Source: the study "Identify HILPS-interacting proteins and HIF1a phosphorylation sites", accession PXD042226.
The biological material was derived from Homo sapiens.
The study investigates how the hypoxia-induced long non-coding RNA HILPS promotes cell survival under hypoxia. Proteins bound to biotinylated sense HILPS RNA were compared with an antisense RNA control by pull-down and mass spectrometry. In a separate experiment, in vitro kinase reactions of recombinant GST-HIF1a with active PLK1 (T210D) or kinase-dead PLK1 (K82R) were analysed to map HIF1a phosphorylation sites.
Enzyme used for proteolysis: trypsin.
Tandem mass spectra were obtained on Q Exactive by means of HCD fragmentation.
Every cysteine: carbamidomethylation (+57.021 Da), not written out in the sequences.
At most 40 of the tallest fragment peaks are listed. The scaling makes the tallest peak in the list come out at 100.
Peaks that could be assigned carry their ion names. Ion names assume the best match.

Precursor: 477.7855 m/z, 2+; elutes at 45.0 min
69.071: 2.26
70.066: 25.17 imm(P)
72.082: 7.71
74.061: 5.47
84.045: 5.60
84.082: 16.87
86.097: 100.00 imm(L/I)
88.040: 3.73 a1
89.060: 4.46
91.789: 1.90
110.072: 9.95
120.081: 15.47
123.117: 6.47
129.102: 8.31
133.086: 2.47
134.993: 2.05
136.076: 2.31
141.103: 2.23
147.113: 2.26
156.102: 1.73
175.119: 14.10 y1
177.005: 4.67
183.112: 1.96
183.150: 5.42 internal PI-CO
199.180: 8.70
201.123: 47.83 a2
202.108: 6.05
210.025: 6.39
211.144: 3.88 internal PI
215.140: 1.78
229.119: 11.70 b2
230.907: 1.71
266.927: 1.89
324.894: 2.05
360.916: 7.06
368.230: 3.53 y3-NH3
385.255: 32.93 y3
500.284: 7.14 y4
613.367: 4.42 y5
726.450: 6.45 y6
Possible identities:
1. DILIDPIR: 99%
Theoretical neutral mass: 953.5546 Da | Mass error: +2.0 ppm | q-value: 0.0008 | From protein: ATP-dependent RNA helicase DDX42 (DDX42, Q86XP3) | Protein positions: 451-458 | Organism: Homo sapiens